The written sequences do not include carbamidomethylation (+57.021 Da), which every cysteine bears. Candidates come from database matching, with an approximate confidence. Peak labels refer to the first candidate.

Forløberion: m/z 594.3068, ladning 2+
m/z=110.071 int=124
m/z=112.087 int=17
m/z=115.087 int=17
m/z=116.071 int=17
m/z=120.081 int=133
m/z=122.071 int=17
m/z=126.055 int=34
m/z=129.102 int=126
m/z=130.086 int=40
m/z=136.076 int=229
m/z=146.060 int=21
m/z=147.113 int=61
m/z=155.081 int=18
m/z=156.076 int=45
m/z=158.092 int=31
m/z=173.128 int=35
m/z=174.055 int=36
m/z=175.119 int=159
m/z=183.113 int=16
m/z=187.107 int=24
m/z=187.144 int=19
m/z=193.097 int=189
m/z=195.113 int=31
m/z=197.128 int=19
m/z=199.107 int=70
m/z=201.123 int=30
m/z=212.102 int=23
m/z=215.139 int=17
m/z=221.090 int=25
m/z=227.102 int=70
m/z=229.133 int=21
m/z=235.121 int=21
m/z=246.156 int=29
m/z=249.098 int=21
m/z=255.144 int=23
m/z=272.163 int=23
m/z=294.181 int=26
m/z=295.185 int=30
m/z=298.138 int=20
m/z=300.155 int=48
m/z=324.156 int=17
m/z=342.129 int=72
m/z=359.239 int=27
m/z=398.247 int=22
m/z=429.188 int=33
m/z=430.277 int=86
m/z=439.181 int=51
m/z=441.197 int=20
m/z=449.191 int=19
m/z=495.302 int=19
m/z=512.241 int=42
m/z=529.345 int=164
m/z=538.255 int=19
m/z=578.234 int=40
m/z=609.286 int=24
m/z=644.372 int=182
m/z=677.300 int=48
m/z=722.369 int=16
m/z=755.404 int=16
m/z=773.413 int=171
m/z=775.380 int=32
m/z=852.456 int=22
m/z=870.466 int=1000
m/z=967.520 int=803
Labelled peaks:
112.087 → imm R-NH3
136.076 → imm Y
158.092 → y1-NH3
175.119 → y1
193.097 → a2
195.113 → int. PP
199.107 → int. PE-CO
221.090 → b2
227.102 → int. PE
246.156 → y2
324.156 → int. PPE
342.129 → int. PED
359.239 → y3
430.277 → y4
439.181 → int. PPED
441.197 → int. PEDV
529.345 → y5
609.286 → int. PPEDVA
644.372 → y6
755.404 → y7-H2O
773.413 → y7
852.456 → y8-H2O
870.466 → y8
967.520 → y9
Rank 1: GYPPEDVAIAR
Reliability: confident, 99%
Modifications: none
Formula: C53H82N14O17
Theoretical neutral mass: 1186.5982 Da
Intensity explained: 72%
Backbone bonds with an ion: 9 of 10
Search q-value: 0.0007
Residues the ladder does not order: G1-Y2

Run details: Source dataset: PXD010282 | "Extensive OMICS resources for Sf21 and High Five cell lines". Species listed for the study: Spodoptera frugiperda and Trichoplusia ni. Enzymatic digestion was performed using trypsin. The peak lists were processed by MaxQuant, which moves fragments of known charge to their 1+ m/z.